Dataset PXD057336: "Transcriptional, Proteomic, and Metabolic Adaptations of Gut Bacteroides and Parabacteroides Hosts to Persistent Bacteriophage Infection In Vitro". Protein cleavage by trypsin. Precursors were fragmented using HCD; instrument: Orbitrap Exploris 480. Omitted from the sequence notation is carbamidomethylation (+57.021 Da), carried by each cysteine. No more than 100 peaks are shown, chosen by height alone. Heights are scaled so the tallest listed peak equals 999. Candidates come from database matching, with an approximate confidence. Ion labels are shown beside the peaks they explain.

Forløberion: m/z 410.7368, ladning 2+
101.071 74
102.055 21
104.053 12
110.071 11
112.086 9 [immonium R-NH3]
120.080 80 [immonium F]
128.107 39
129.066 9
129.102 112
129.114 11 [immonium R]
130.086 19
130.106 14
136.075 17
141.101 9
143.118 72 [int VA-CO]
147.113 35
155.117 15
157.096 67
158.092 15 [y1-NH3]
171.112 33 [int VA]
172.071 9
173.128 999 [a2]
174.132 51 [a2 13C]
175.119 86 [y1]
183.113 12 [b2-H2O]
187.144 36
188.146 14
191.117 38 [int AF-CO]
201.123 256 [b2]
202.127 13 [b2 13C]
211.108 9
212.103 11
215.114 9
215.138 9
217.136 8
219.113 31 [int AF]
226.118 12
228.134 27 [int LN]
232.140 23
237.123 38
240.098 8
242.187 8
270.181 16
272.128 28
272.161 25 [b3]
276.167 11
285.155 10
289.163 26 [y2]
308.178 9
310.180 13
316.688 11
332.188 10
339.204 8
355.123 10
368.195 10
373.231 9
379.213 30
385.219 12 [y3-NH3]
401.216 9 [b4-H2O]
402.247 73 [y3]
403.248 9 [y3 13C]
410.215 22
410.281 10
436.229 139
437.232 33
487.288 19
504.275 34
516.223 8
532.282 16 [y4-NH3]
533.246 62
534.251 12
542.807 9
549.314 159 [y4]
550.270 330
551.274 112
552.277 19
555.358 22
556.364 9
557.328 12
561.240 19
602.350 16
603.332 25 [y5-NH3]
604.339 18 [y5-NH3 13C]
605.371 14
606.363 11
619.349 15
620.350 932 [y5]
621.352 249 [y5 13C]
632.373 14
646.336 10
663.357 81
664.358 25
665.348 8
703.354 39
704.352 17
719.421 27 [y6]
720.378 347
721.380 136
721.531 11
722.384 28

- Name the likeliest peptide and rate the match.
  - TVAFLNR: 99%
Probably mixed in: VGINGFGR, 2+, precursor 410.23. Ions: 157.096: b2, 232.140: y2, 270.181: b3, 436.229: y4, 550.270: y5, 663.357: y6, 720.378: y7